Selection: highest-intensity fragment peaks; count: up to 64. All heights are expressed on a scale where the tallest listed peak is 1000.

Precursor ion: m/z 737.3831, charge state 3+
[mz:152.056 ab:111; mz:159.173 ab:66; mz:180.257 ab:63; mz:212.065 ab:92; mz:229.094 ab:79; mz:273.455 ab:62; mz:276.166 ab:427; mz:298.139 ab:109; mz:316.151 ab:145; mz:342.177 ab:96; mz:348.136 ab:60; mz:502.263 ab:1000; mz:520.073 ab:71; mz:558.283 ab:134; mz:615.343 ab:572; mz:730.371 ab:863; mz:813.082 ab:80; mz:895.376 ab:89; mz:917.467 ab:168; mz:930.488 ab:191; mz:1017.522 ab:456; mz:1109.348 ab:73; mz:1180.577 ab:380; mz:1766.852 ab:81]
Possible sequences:
  ESVIFLNNLYSSLDLPETR (prob. 99%)
Molecular formula: C99H156N24O33
Monoisotopic mass: 2209.1267 Da
Intensity explained: 84%
Neutral mass: 2209.127 Da
Peak labels: 502.263 is y4; 730.371 is y6; 615.343 is y5; 1017.522 is y9; 276.166 is y2; 1180.577 is y10; 930.488 is y8; 917.467 is b8; 316.151 is b3; 558.283 is b5-H2O; 298.139 is b3-H2O; 342.177 is internal LNN; 229.094 is internal NN

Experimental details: The specimen is from Caenorhabditis elegans. Recorded for this sample: material: whole worm lysate, RNA bait pulldown; time: gravid adult; medium: NGM plates with E. coli HB101. Digest: trypsin. The instrument used was Q Exactive. Fragment peaks have been charge-reduced to 1+ wherever their charge could be determined.